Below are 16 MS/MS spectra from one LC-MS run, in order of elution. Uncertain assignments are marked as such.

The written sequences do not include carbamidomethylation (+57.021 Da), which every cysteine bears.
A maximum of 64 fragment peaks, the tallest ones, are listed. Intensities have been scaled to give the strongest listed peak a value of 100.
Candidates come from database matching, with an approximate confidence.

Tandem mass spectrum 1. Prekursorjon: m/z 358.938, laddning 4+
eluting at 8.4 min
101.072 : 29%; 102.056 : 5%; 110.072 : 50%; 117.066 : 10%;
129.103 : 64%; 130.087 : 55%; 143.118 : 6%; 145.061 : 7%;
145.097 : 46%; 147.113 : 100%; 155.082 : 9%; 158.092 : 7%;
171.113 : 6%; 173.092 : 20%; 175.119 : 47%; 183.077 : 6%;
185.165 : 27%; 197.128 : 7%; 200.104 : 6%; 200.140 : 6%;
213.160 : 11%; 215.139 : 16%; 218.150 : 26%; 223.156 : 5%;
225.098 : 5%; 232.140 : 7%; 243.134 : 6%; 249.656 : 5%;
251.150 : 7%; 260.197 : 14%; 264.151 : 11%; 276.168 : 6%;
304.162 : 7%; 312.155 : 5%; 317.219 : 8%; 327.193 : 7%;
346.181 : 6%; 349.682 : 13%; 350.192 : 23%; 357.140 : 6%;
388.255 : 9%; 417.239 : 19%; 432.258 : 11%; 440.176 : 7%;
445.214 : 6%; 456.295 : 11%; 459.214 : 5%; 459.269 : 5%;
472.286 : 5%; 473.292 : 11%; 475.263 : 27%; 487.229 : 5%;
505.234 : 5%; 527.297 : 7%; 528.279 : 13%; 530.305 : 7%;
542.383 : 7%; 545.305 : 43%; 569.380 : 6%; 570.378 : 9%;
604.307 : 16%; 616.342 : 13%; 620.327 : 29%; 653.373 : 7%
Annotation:
mz,ion
147.11,y1 +K
218.15,y2 +A
317.22,y3 +V
388.26,y4 +A
653.37,y6 +HQ
327.19,y6++
145.06,b2 +GS
459.21,b9++
129.10,y1-H2O
130.09,y1-NH3
200.14,y2-H2O
117.07,a2
101.07,Imm-Q
110.07,Imm-H
Potential peptides:
1. GSNT(-18.01)TSHLHQAVAK (very low)
2. GSNTT(-18.01)SHLHQAVAK (very low)
3. GSNTTS(-18.01)HLHQAVAK (very low)
4. GS(-18.01)NTTSHLHQAVAK (very low)
Same sequence; the site is what is uncertain.

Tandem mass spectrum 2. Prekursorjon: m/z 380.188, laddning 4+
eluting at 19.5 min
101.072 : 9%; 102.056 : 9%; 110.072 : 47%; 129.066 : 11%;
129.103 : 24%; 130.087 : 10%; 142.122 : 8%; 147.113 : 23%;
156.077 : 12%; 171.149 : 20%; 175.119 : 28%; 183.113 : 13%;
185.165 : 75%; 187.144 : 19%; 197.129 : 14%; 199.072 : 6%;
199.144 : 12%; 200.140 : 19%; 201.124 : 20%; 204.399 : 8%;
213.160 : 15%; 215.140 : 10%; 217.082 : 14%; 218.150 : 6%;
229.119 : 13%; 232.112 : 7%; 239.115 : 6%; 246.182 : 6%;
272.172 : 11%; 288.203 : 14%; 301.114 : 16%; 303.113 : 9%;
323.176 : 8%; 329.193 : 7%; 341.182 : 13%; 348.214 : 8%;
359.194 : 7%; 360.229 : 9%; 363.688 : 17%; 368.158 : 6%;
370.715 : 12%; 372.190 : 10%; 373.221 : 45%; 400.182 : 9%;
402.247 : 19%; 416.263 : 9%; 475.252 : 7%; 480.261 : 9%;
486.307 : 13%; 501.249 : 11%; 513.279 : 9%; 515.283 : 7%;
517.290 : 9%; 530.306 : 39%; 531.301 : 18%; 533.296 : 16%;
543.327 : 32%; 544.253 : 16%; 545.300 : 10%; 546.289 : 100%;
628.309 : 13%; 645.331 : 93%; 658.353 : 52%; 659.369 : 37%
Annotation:
mz,ion
175.12,y1 +R
288.20,y2 +I
416.26,y3 +Q
545.30,y4 +E
368.16,b9+++
101.07,a1
102.06,Imm-E
110.07,Imm-H
Potential peptides:
1. QEQMHVT(-18.01)HEQIR (very low)
2. QE(-18.01)QMHVTHEQIR (very low)
Same sequence; the site is what is uncertain.

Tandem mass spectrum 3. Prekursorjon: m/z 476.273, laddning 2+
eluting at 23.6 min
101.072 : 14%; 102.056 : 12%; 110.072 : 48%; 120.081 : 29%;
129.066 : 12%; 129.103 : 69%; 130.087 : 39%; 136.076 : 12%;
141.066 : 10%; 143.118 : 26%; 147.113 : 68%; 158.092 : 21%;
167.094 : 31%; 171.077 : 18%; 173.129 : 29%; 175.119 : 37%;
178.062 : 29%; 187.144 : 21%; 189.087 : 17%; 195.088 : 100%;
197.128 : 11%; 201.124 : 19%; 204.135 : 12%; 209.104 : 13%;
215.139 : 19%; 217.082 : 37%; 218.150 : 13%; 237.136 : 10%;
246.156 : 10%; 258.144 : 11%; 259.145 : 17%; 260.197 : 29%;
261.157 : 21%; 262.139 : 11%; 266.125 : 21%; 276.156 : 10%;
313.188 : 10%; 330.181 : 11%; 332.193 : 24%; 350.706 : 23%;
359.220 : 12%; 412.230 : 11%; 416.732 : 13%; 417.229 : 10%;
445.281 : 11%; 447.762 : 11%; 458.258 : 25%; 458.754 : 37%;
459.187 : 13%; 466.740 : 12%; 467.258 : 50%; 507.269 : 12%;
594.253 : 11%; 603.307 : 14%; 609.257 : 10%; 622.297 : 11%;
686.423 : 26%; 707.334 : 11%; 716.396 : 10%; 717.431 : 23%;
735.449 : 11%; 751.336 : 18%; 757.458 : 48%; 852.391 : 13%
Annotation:
mz,ion
147.11,y1 +K
204.14,y2 +G
261.16,y3 +G
332.19,y4 +A
445.28,y5 +I
686.42,y8 +GAI
757.46,y9 +A
447.76,y10++ +H
195.09,b2 +GH
266.13,b3 +A
507.27,b6 +GAI
129.10,y1-H2O
130.09,y1-NH3
167.09,a2
313.19,int(AGAI)
110.07,Imm-H
Potential peptides:
1. GHAGAIIAGGK (very high)

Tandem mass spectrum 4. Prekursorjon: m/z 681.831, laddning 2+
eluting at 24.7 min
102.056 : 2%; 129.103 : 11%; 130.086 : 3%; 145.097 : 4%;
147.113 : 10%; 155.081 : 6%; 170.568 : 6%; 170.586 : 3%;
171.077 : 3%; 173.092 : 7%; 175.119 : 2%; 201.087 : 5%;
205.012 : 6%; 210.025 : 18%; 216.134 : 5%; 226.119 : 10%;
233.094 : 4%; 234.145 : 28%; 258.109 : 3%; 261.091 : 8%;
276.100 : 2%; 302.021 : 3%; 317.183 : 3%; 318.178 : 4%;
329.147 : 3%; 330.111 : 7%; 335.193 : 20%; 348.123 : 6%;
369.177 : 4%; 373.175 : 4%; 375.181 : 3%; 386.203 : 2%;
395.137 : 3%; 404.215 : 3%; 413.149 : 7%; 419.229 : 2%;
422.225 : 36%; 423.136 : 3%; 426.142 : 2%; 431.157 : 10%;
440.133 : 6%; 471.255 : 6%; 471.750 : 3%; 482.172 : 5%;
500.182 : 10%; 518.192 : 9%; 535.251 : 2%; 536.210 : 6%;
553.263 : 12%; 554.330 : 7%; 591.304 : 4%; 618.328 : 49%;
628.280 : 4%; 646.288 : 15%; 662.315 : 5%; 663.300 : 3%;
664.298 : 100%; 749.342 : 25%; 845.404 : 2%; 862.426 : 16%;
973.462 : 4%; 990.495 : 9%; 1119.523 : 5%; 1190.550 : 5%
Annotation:
mz,ion
147.11,y1 +K
318.18,y3 +GN
419.23,y4 +T
662.32,y6 +S(+27.99)Q
749.34,y7 +S
375.18,y7++
862.43,y8 +I
990.50,y9 +Q
1119.52,y10 +E
1190.55,y11 +A
173.09,b2 +AT
373.18,b4 +AE
129.10,y1-H2O
130.09,y1-NH3
845.40,y8-NH3
973.46,y9-NH3
155.08,b2-H2O
226.12,b3-H2O
145.10,a2
216.13,a3
329.15,int(AEQ)
102.06,Imm-E
Potential peptides:
1. ATAEQISS(+27.99)QTGNK (moderate)

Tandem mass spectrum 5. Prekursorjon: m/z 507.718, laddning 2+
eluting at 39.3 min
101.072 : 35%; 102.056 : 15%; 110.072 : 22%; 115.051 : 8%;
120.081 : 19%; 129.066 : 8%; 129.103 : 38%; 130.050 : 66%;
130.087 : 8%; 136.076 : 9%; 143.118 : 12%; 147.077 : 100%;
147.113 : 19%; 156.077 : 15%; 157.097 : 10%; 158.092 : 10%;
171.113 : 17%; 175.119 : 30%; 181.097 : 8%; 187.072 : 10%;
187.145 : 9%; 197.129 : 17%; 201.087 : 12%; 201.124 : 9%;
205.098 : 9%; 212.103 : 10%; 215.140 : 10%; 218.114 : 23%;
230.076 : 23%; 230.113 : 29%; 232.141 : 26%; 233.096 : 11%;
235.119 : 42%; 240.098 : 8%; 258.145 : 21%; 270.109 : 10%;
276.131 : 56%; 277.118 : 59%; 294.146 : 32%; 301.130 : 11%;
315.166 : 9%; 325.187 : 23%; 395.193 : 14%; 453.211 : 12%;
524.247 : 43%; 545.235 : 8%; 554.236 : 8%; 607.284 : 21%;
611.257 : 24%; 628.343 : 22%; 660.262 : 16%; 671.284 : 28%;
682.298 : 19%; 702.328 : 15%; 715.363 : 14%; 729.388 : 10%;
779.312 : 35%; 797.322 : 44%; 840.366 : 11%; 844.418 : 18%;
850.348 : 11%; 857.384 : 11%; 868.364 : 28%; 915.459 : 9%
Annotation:
mz,ion
147.08,y1 +Q
218.11,y2 +A
235.12,b2 +HP
554.24,b5 +GDF
611.26,b6 +G
682.30,b7 +A
797.32,b8 +D
868.36,b9 +A
129.07,y1-H2O
130.05,y1-NH3
201.09,y2-NH3
779.31,b8-H2O
850.35,b9-H2O
840.37,a9
270.11,int(PGD)
545.24,int(PGDFGA)
101.07,Imm-Q
110.07,Imm-H
120.08,Imm-F
Potential peptides:
1. HPGDFGADAQ (very high)

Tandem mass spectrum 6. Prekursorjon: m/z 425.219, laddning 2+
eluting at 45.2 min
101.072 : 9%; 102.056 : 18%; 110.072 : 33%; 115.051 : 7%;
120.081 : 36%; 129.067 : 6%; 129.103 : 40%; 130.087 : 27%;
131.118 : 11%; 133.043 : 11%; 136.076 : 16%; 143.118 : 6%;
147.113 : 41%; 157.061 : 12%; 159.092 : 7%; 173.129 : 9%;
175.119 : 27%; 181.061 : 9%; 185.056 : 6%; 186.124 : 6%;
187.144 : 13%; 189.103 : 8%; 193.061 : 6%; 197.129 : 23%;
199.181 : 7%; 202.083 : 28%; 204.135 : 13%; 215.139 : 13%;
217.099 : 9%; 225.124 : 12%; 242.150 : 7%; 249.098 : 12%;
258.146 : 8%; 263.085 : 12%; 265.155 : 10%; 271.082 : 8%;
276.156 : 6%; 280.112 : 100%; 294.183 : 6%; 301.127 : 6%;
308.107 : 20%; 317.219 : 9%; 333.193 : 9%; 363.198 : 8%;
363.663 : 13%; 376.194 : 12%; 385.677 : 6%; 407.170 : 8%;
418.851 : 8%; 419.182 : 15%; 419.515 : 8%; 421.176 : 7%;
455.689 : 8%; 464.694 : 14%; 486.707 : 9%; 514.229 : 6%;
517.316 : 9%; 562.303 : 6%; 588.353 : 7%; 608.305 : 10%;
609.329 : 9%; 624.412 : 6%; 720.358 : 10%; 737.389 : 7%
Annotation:
mz,ion
147.11,y1 +K
333.19,y2 +W
517.32,y4 +AL
588.35,y5 +A
129.10,y1-H2O
130.09,y1-NH3
159.09,Imm-W
Potential peptides:
1. NM(+15.99)AALWK (moderate)

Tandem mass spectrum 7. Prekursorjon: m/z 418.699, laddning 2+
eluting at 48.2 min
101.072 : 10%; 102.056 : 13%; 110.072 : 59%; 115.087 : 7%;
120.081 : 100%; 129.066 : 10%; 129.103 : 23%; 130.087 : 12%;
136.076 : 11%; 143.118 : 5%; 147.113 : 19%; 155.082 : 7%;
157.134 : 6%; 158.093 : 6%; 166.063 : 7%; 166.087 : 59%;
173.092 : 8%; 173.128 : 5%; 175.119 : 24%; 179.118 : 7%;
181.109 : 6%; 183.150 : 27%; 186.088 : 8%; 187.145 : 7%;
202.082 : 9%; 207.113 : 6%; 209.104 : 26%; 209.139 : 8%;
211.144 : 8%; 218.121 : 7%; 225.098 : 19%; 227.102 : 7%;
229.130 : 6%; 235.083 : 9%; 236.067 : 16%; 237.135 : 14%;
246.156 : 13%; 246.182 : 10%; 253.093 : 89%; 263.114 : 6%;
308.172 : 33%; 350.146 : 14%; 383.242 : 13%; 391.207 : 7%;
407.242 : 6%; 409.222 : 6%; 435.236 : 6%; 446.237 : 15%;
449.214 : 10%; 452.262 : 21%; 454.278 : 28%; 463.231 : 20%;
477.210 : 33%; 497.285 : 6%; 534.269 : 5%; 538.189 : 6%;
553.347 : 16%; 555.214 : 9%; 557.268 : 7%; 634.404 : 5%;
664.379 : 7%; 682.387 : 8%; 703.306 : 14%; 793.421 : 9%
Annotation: no ion series assigned
Potential peptides: unknown

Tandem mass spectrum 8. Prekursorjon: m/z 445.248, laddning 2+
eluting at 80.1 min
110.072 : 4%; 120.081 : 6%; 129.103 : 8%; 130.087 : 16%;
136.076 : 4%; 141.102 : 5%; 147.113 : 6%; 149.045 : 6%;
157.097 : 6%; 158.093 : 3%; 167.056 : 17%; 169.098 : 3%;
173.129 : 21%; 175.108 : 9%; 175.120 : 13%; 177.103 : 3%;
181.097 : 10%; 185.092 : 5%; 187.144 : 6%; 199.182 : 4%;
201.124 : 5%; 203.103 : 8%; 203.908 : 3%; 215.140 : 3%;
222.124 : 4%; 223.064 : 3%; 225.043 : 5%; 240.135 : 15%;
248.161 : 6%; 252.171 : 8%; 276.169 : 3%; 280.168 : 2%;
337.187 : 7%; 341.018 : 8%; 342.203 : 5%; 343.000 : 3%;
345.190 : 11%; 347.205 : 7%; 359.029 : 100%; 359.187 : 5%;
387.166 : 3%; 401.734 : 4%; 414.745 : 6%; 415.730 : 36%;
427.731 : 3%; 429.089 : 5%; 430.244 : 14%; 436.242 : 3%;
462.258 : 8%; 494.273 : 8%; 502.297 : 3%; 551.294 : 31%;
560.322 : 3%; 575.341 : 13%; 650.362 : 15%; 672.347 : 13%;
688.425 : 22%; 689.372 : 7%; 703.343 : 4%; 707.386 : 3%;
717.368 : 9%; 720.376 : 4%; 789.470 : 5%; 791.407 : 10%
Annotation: no ion series assigned
Potential peptides: not identified

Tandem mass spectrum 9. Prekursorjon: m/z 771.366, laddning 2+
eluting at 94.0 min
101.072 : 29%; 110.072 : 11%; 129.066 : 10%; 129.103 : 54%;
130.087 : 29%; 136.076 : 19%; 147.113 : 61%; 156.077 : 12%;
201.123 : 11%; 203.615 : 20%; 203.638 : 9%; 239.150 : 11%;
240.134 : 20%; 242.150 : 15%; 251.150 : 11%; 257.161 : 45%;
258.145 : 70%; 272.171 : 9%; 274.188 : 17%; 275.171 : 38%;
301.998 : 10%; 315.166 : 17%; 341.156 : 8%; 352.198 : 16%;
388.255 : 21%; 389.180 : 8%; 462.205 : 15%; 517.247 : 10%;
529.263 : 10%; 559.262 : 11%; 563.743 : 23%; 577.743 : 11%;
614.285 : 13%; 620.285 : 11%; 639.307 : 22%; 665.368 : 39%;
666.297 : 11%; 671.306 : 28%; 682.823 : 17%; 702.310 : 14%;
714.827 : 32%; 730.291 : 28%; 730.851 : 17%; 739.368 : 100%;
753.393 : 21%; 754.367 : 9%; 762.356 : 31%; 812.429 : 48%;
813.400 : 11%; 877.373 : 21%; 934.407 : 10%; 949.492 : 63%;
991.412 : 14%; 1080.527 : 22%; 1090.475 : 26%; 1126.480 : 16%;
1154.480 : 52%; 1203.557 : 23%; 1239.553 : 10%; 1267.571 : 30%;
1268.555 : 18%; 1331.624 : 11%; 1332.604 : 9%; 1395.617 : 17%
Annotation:
mz,ion
147.11,y1 +K
275.17,y2 +Q
388.26,y3 +I
665.37,y6 +GGY
812.43,y7 +F
949.49,y8 +H
1080.53,y9 +M
614.29,y10++ +M(+15.99)
671.31,y11++ +N
714.83,y12++ +S
201.12,b2 +LS
315.17,b3 +N
462.21,b4 +M(+15.99)
730.29,b6 +MH
877.37,b7 +F
934.41,b8 +G
991.41,b9 +G
1154.48,b10 +Y
577.74,b10++
1267.57,b11 +I
1395.62,b12 +Q
129.10,y1-H2O
130.09,y1-NH3
257.16,y2-H2O
258.15,y2-NH3
639.31,y11-CH4SO++
682.82,y12-CH4SO++
1090.48,b10-CH4SO
1203.56,b11-CH4SO
1331.62,b12-CH4SO
702.31,a6
1126.48,a10
739.37,p-CH4SO++
762.36,p-H2O++
242.15,int(IQ)
101.07,Imm-Q
110.07,Imm-H
136.08,Imm-Y
Potential peptides:
1. LSNM(+15.99)MHFGGYIQK (very high)

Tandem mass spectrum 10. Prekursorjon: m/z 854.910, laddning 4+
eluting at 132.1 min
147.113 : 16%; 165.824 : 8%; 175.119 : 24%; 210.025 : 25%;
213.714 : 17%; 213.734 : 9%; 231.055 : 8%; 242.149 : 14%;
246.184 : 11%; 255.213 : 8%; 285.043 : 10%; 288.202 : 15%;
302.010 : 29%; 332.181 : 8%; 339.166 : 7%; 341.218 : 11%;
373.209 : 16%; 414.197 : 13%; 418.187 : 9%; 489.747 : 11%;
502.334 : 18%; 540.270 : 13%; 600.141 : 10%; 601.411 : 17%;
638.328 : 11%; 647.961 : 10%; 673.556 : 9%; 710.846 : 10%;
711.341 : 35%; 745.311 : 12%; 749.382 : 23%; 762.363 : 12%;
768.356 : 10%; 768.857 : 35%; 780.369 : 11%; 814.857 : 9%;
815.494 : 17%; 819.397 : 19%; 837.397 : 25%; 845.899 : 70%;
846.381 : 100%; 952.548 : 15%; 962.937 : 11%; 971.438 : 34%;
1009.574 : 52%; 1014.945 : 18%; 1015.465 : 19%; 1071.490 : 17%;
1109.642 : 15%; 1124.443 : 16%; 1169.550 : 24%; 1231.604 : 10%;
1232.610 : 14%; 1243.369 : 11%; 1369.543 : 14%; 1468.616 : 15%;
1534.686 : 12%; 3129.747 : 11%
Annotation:
mz,ion
175.12,y1 +R
745.31,y12++
971.44,y16++
647.96,y16+++
1014.95,y17++ +S
1071.49,y18++ +L
1169.55,y20++ +PV
489.75,b9++
540.27,b10++ +T
638.33,b12++ +PV
962.94,y16-NH3++
Potential peptides:
1. VSIHSLGHM(+15.99)TPVLSPQNLLSCDTHQQQGCR (very low)

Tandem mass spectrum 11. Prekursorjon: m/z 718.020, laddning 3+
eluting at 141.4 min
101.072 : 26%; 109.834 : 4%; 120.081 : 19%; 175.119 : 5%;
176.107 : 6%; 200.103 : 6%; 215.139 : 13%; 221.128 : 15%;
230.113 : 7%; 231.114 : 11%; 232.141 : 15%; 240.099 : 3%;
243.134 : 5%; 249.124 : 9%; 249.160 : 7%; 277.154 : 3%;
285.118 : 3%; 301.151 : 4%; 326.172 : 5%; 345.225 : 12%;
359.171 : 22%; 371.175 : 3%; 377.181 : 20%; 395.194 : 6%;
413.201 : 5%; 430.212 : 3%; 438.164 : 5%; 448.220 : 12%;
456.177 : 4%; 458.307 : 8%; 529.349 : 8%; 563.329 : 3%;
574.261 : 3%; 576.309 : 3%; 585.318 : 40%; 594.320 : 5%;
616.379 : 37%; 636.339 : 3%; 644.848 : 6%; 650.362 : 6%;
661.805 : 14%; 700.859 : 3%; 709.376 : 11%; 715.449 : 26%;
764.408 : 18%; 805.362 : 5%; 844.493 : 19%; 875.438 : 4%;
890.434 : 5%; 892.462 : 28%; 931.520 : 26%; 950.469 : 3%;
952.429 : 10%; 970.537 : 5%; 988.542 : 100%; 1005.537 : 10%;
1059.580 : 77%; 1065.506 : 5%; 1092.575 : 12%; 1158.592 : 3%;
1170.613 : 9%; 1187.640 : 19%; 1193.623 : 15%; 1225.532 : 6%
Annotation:
mz,ion
175.12,y1 +R
805.36,y6
952.43,y7 +F
1065.51,y8 +I
1225.53,y9 +C
661.81,y10++ +P
875.44,b14++
120.08,Imm-F
Potential peptides:
1. M(+15.99)AALWKLPCIFICENNR (low)

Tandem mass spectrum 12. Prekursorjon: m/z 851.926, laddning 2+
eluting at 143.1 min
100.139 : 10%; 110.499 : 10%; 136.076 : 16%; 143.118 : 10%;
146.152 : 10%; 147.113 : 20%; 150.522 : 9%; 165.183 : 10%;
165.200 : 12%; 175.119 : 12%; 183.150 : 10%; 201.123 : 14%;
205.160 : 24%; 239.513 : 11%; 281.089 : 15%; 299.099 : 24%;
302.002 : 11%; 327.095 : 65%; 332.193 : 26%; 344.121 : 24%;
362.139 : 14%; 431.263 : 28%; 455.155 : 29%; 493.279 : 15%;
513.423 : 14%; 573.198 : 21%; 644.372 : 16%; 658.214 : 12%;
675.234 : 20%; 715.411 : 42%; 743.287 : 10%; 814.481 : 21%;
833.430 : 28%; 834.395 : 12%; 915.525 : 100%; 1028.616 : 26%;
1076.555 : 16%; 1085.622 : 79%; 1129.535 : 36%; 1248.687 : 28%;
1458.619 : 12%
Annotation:
mz,ion
147.11,y1 +K
332.19,y3 +GQ
431.26,y4 +V
644.37,y6 +NV
715.41,y7 +A
814.48,y8 +V
915.53,y9 +T
1028.62,y10 +I
1085.62,y11 +G
1248.69,y12 +Y
327.10,b4
455.16,b5 +Q
675.23,b7 +YG
658.21,b7-NH3
299.10,a4
201.12,int(TV)
136.08,Imm-Y
Potential peptides:
1. D(-18.01)DGGQYGITVANVVGQK (low)
2. DD(-18.01)GGQYGITVANVVGQK (low)
Same sequence; the site is what is uncertain.

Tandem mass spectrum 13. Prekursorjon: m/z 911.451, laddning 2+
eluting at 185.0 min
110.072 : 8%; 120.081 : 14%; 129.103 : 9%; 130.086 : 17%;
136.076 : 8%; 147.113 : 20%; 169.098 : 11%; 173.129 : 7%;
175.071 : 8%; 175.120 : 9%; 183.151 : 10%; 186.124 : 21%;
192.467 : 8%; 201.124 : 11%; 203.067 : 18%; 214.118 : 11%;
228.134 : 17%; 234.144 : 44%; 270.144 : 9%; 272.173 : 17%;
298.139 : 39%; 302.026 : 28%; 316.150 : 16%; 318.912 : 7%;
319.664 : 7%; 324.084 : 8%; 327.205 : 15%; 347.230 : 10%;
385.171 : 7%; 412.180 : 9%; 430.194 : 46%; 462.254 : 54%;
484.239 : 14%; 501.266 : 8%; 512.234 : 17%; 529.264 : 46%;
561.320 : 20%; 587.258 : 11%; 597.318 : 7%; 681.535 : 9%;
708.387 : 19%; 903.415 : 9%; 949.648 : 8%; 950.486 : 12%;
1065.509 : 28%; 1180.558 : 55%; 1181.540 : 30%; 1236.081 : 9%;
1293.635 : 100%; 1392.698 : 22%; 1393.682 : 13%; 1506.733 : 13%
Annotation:
mz,ion
147.11,y1 +K
234.14,y2 +S
347.23,y3 +I
462.25,y4 +D
561.32,y5 +V
708.39,y6 +F
950.49,y8 +NQ
1065.51,y9 +D
1180.56,y10 +D
1293.64,y11 +L
1392.70,y12 +V
1506.73,y13 +N
203.07,b2 +S(+27.99)S
316.15,b3 +L
430.19,b4 +N
529.26,b5 +V
129.10,y1-H2O
130.09,y1-NH3
298.14,b3-H2O
412.18,b4-H2O
512.23,b5-NH3
175.07,a2
501.27,a5
173.13,int(SL-CO)
186.12,int(NV-CO)
201.12,int(SL)
214.12,int(NV)
228.13,int(LN)
327.21,int(LNV)
120.08,Imm-F
Potential peptides:
1. S(+27.99)SLNVLDDNQFVDISK (low)
2. SS(+27.99)LNVLDDNQFVDISK (low)
3. (+27.99)-SSLNVLDDNQFVDISK (very low)
Same sequence; the site is what is uncertain.

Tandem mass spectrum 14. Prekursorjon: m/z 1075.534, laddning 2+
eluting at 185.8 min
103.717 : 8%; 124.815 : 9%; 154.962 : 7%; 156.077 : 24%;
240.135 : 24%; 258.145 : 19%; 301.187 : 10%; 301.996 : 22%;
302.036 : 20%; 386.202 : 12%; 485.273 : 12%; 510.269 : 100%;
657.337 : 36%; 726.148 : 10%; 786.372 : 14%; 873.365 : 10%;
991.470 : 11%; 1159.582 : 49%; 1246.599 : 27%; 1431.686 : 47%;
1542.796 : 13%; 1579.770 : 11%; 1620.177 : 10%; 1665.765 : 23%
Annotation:
mz,ion
156.08,y1 +H
510.27,y5
657.34,y6 +F
786.37,y7 +E
1159.58,y10 +PYL
1246.60,y11 +S
1431.69,y13 +GQ
1665.77,y15 +SF
258.15,b3 +VSA
485.27,b5 +LN
991.47,b10
240.14,b3-H2O
386.20,int(SALN)
Potential peptides:
1. VSALNSFGQSPYLEFPGTVH (high)

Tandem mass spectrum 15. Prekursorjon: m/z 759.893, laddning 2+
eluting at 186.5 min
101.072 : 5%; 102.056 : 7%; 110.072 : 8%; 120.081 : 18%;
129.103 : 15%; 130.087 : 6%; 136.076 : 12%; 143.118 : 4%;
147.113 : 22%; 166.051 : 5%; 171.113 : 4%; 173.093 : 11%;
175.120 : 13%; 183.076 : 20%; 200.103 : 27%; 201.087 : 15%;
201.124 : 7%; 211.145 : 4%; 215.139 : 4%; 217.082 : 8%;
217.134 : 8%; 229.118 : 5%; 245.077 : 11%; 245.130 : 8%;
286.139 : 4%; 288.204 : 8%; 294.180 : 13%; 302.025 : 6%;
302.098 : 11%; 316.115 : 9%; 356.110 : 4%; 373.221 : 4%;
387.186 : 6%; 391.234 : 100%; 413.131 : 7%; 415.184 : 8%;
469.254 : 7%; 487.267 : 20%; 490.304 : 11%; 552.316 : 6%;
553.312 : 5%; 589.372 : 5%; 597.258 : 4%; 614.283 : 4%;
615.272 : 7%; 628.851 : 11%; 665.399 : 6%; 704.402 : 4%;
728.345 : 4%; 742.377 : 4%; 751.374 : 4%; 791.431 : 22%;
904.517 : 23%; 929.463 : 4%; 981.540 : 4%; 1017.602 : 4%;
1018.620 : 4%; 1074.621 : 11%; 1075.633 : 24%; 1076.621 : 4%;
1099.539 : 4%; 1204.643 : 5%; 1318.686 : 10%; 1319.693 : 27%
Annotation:
mz,ion
147.11,y1 +K
294.18,y2 +F
391.23,y3 +P
490.30,y4 +V
589.37,y5 +V
704.40,y6 +D
791.43,y7 +S
904.52,y8 +L
1017.60,y9 +L
1074.62,y10 +G
1318.69,y12 +DE
201.09,b2 +AQ(+0.98)
316.12,b3 +D
728.35,b7
129.10,y1-H2O
130.09,y1-NH3
373.22,y3-H2O
183.08,b2-H2O
597.26,b6-H2O
173.09,a2
751.37,p-NH3++
143.12,int(GL-CO)
171.11,int(GL)
201.12,int(LS)
217.08,int(Q(+0.98)D-CO)
217.13,int(PF-CO)
245.08,int(Q(+0.98)D)
245.13,int(PF)
302.10,int(DEG)
415.18,int(DEGL)
102.06,Imm-E
120.08,Imm-F
Potential peptides:
1. AQ(+0.98)DEGLLSDVVPFK (moderate)
2. AQDEGLLSDVVPFK via the M+1 peak (very low)
The extra dalton could be deamidation or an isotope peak.

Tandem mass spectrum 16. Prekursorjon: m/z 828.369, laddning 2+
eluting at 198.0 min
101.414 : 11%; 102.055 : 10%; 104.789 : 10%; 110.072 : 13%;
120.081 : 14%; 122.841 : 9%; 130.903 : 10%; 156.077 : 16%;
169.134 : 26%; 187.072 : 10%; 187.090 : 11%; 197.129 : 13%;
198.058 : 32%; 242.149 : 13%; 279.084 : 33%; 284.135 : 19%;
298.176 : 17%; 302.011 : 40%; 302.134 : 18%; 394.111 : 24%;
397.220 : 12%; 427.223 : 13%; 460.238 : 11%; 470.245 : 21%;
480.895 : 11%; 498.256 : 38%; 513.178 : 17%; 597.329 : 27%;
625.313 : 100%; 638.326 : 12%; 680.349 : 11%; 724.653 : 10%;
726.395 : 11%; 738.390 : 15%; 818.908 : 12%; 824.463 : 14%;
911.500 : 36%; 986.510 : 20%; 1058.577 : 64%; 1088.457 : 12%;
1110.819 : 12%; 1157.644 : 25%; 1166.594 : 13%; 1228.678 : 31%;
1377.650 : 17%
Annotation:
mz,ion
156.08,y1 +H
284.14,y2 +Q
397.22,y3 +L
625.31,y5 +PM
738.39,y6 +L
986.51,y8 +TF
1377.65,y11 +DFE
279.08,b2 +MM(+15.99)
394.11,b3 +D
470.25,int(PMLQ)
102.06,Imm-E
110.07,Imm-H
120.08,Imm-F
Potential peptides:
1. MM(+15.99)DFETFLPMLQH (low)
2. M(+15.99)MDFETFLPMLQH (low)
Same sequence; the site is what is uncertain.

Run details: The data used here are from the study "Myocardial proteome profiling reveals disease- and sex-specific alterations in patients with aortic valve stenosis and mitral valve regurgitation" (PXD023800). Sampled organism(s): Homo sapiens. Experimental condition: run type: pooled QC; method: Q Exactive HF-X, label-free data-dependent acquisition, unfractionated. Proteins were digested with trypsin. Method used for fragmentation: HCD.